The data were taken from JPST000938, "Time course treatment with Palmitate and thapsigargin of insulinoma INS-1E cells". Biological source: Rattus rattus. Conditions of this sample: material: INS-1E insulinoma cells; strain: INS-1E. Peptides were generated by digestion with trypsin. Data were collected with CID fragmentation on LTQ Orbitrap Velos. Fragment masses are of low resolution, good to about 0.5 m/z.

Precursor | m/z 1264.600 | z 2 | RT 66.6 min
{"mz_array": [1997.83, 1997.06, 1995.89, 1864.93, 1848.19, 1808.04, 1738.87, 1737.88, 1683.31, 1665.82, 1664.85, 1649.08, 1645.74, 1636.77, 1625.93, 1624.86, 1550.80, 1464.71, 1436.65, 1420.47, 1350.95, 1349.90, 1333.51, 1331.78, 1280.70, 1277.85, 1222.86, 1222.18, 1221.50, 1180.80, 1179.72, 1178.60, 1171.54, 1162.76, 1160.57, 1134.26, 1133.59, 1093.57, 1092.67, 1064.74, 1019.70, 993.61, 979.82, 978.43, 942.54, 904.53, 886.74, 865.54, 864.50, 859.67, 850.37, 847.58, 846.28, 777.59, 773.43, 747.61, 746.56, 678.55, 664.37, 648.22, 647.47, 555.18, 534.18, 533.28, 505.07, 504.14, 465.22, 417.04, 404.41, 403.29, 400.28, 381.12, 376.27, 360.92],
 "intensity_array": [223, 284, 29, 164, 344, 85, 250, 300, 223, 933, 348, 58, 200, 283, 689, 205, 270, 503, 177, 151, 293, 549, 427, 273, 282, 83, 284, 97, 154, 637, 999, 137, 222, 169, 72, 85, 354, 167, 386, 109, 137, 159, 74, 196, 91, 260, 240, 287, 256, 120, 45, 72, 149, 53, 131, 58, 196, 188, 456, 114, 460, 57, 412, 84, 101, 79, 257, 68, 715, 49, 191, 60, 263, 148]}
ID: [iTRAQ8plex]-VENGSLC[Carbamidomethyl]DQEIDSIC[Carbamidomethyl]SIER 99%
Calculated monoisotopic mass: 2527.1837 Da
Matched intensity: 50%
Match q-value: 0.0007
Protein: Phosphatidylinositol 3,4,5-trisphosphate 3-phosphatase and dual-specificity protein phosphatase PTEN (Pten, O54857)
Residues: 290-308
Observed mass: 2527.185 Da
Fragment annotation: 376.27 (a1); 400.28 (y3-NH3); 404.41 (b1); 533.28 (b2); 647.47 (b3); 664.37 (y5); 773.43 (b5-H2O); 777.59 (y6); 847.58 (y7-NH3); 864.50 (y7); 904.53 (b6); 1064.74 (b7); 1092.67 (y9); 1093.57 (y9 M+1); 1162.76 (b8-NH3); 1179.72 (b8); 1180.80 (b8 M+1); 1331.78 (y11-H2O); 1349.90 (y11); 1350.95 (y11 M+1); 1436.65 (b10); 1464.71 (y12); 1624.86 (y13); 1664.85 (b12); 1737.88 (y14); 1738.87 (y14 M+1); 1864.93 (b14 or y16-NH3); 1995.89 (y17); 1997.06 (a15)